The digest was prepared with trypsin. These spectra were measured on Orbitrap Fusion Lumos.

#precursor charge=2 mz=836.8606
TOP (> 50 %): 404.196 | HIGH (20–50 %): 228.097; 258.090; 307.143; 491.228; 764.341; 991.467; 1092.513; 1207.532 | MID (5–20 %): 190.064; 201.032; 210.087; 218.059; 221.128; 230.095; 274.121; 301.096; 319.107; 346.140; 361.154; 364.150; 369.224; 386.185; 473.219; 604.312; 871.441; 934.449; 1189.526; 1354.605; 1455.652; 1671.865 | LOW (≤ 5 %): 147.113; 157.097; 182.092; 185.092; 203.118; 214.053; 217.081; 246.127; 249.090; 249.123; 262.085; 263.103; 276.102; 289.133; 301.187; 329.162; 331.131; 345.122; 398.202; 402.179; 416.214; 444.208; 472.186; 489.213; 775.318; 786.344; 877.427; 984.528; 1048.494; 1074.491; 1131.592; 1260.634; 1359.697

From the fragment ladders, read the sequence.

With a charge of 2+, the precursor at m/z 836.8606 amounts to 1671.707 Da as a neutral molecule.

y ladder, starting at 19.018 for water plus a proton, read from the C-terminus:
y1 147.113: +128.095 = K
y2 307.143: +160.030 = C(+57.02)
y3 404.196: +97.053 = P
y4 491.228: +87.032 = S
y5 604.312: +113.084 = L/I
y6 764.341: +160.029 = C(+57.02)
y7 877.427: +113.086 = L/I
y8 934.449: +57.022 = G
y9 991.467: +57.018 = G
y10 1092.513: +101.046 = T
y11 1207.532: +115.019 = D
y12 1354.605: +147.073 = F
y13 1455.652: +101.047 = T
Going from the last y ion to the whole peptide (MH+): 217.06 = a gap that could be C(+57.02) + G

b ladder as read from the N-terminus, with a proton (1.007) as the base:
b2 218.059: +217.052 = a gap that could be C(+57.02) + G
b3 319.107: +101.048 = T

These steps get as far as [217.052]TFDTGGLC(cam)LSPC(cam)K, leaving the gaps open. L = Leu or Ile.

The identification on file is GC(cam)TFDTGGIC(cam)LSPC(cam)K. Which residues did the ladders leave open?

GC(cam) accounts for the 217.052 gap (calc. 217.052).
Calculated mass 1671.705 Da; observed 1671.707 Da.

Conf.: 0.99
Annotation: y(1) at 147.113, SP-28 internal at 157.097, SP internal at 185.092, a(2) at 190.064, DT internal at 217.081, b(2) at 218.059, TF-28 internal at 221.128, PC(cam)-28 internal at 230.095, IC(cam)-28 internal at 246.127, TF internal at 249.123, PC(cam) internal at 258.090, C(cam)T internal at 262.085, FD internal at 263.103, IC(cam) internal at 274.121, y(2)-18 at 289.133, b(3)-18 at 301.096, y(2) at 307.143, b(3) at 319.107, SPC(cam) internal at 345.122, TFD-18 internal at 346.140, C(cam)LS internal at 361.154, TFD internal at 364.150, y(3)-18 at 386.185, y(3) at 404.196, y(4)-18 at 473.219, y(4) at 491.228, y(5) at 604.312, y(6) at 764.341, y(7) at 877.427, y(8) at 934.449, y(9) at 991.467, y(10) at 1092.513, y(11)-18 at 1189.526, y(11) at 1207.532, y(12) at 1354.605, y(13) at 1455.652